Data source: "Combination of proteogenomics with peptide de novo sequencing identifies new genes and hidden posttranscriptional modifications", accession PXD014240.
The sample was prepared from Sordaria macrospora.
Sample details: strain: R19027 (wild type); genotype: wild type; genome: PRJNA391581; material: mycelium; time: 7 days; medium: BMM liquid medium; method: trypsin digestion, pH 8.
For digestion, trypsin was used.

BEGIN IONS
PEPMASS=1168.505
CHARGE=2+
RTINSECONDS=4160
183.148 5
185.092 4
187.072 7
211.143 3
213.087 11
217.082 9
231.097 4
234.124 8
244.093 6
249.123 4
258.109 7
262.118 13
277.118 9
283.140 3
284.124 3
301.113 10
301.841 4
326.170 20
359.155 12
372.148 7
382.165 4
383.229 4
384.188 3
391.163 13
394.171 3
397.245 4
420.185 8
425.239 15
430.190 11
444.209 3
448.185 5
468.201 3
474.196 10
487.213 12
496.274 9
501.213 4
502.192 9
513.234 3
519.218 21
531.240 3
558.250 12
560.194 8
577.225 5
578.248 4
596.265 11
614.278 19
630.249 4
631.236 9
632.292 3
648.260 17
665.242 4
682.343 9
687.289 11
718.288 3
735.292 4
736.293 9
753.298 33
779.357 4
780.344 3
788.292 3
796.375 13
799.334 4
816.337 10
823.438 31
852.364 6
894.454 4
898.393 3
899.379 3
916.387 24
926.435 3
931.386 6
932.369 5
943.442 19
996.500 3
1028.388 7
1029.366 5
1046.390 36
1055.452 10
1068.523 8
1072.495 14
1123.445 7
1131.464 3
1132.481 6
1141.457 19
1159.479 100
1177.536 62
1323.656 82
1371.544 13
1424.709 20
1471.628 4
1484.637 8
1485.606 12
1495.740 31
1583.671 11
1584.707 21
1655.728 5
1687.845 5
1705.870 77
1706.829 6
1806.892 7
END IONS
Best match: NEKDAEEDDIPDLVAGENFES [99%]
PTMs: none
Chemical formula: C97H146N24O43
Theoretical neutral mass: 2334.9976 Da
Matched intensity: 38%
Bonds covered: 11 of 20
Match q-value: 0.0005
Specificity: one end was not made by the enzyme
Order taken from the database: N1-E2, K3-D4, P11-D12, A15-N18, F19-S21
Assigned peaks: 382.165 [y(3)] | 753.298 [y(7)] | 852.364 [y(8)] | 1177.536 [y(11)] | 244.093 [b(2)] | 487.213 [b(4)] | 558.250 [b(5)] | 687.289 [b(6)] | 816.337 [b(7)] | 1046.390 [b(9)] | 1159.479 [b(10)] | 1371.544 [b(12)] | 1484.637 [b(13)] | 217.082 [y(2)-18] | 665.242 [y(6)-17] | 735.292 [y(7)-18] | 736.293 [y(7)-17] | 1028.388 [b(9)-18] | 1029.366 [b(9)-17] | 1141.457 [b(10)-18] | 258.109 [internal-AGE] | 301.113 [internal-GEN] | 326.170 [internal-DIP] | 391.163 [internal-ENF] | 425.239 [internal-PDLV] | 444.209 [internal-EKDA] | 448.185 [internal-GENF] | 496.274 [internal-PDLVA]